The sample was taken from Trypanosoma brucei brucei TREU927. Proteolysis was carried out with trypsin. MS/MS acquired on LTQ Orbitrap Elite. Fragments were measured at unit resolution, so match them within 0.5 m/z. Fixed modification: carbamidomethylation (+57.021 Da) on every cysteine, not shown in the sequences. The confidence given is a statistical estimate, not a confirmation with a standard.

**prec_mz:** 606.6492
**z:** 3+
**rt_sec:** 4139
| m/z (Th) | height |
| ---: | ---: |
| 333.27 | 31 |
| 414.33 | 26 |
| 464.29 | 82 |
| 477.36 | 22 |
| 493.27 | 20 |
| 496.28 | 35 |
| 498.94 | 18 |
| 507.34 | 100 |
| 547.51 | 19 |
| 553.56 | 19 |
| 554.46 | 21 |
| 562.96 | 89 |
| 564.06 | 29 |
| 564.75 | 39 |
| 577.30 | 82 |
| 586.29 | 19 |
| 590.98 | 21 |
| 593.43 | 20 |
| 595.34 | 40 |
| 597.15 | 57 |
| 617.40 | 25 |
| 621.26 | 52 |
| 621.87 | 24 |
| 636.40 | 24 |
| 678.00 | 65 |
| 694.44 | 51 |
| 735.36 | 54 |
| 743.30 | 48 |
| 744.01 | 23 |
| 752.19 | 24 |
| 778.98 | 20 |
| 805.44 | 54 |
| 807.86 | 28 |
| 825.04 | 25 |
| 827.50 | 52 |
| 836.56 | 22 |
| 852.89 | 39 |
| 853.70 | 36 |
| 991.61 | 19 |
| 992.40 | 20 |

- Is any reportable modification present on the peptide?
  No, none.

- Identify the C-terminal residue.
  Lysine, K.

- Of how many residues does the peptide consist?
  It has 15 residues.

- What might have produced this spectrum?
  LREMSPLWDLLMEGK
Assignment confidence: confident
Alternative assignments: none in contention

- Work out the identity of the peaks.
  333.27 (y3) | 414.33 (b7++) | 464.29 (y4) | 496.28 (y8++) | 507.34 (b8++) | 564.75 (b9++) | 577.30 (y5) | 617.40 (b5) | 621.26 (b10++) | 678.00 (b11++) | 743.30 (b12++) | 805.44 (y7) | 807.86 (b13++) | 827.50 (b7) | 836.56 (b14++) | 852.89 (y14++) | 991.61 (y8)

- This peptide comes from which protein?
  cysteine desulfurase (Tb11.55.0013, Q386Y7), residues 415 to 429.

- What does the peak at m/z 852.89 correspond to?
  Ion: y14++. m/z: 852.89. Corresponds to the last 14 residues (REMSPLWDLLMEGK), charge 2+.

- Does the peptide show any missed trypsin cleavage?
  No cut occurred after R2, so the count is 1.